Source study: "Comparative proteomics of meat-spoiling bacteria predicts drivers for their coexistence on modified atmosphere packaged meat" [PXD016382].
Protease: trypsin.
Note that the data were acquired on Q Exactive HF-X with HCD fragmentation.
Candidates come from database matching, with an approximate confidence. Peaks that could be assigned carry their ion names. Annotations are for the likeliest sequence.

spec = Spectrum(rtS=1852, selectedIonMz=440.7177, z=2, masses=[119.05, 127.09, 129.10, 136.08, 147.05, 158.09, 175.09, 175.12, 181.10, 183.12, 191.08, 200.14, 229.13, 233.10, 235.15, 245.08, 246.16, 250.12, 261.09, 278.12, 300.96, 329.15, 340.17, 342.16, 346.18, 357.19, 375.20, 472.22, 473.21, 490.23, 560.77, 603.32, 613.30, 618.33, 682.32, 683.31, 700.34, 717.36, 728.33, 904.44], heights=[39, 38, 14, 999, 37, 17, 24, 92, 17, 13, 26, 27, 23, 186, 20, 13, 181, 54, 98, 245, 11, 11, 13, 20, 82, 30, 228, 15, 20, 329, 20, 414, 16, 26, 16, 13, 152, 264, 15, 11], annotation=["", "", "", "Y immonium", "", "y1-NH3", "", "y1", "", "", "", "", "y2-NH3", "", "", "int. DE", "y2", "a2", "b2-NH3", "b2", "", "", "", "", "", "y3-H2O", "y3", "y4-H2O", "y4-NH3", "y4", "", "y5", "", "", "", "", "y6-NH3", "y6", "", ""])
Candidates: {"YNIDEAR": 0.99}
PTMs: none | Chemical formula: C37H57N11O14 | Matched intensity: 82% | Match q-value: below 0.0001